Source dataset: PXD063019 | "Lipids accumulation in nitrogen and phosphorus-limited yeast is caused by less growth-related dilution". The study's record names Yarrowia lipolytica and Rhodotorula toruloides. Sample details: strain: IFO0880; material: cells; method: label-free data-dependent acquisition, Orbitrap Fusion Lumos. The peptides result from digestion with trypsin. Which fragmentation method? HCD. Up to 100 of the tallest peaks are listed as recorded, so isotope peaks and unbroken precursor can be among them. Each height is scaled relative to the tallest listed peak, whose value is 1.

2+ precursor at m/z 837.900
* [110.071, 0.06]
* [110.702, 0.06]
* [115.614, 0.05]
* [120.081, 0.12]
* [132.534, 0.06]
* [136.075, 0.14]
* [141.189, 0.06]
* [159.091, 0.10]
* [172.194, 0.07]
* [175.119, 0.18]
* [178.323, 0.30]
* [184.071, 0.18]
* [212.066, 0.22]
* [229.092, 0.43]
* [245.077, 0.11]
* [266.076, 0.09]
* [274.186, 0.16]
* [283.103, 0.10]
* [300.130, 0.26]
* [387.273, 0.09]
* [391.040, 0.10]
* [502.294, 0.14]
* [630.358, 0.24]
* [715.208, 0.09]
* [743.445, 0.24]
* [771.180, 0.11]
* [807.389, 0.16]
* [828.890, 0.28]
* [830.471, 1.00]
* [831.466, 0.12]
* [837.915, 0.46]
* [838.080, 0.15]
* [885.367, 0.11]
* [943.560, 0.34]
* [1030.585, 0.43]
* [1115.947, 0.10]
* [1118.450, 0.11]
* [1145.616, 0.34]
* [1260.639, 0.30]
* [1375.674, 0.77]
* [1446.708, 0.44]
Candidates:
#1 NNADDDSLSLQDLVR: 99%
Modified residues: none
Intensity explained: 68%
Bond coverage: 13 of 14
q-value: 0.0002
Taxon: Rhodotorula toruloides
Residues whose order the peaks leave open: none
Marked peaks:
175.119  y1+
212.066  b2-NH3+
229.092  b2+
274.186  y2+
283.103  b3-NH3+
300.130  b3+
387.273  y3+
502.294  y4+
630.358  y5+
715.208  b7-NH3+
743.445  y6+
828.890  parent-H2O++
830.471  y7+
943.560  y8+
1030.585  y9+
1145.616  y10+
1260.639  y11+
1375.674  y12+
1446.708  y13+